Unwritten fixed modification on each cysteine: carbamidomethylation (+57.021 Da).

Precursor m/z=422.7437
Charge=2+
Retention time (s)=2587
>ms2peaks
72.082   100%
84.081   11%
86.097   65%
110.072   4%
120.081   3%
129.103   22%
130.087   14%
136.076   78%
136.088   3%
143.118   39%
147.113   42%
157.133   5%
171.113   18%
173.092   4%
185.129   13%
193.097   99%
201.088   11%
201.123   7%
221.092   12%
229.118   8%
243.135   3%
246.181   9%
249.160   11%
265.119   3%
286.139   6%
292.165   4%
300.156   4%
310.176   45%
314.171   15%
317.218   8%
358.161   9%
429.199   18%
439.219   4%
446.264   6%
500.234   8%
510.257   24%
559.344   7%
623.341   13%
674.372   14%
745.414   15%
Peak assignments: 147.113 y1 | 246.181 y2 | 317.218 y3 | 446.264 y4 | 559.344 y5 | 674.372 y6 | 745.414 y7 | 171.113 b2 | 286.139 b3 | 129.103 y1-H2O | 130.087 y1-NH3 | 510.257 b5-H2O | 143.118 a2 | 173.092 int. EA-CO | 201.088 int. EA | 201.123 int. DI-CO | 229.118 int. DI | 243.135 int. IE | 300.156 int. ADI | 314.171 int. IEA | 358.161 int. DIE | 429.199 int. ADIE | 72.082 imm V | 84.081 imm K-NH3 | 86.097 imm L/I
What it could be:
1. VADIEAVK, near certain, 99%
Modified residues: none; Formula: C37H65N9O13; Theoretical neutral mass: 843.4702 Da; Matched intensity: 61%; Protein match: Peptidase M16 N-terminal domain-containing protein (ucr-2.2, Q22370); Organism: Caenorhabditis elegans; Order taken from the database: none

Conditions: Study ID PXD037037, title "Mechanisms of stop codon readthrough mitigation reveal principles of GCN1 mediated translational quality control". The study's record names Caenorhabditis elegans and Homo sapiens. Digestion protease: trypsin. Mass spectrometer Q Exactive HF, fragmentation HCD.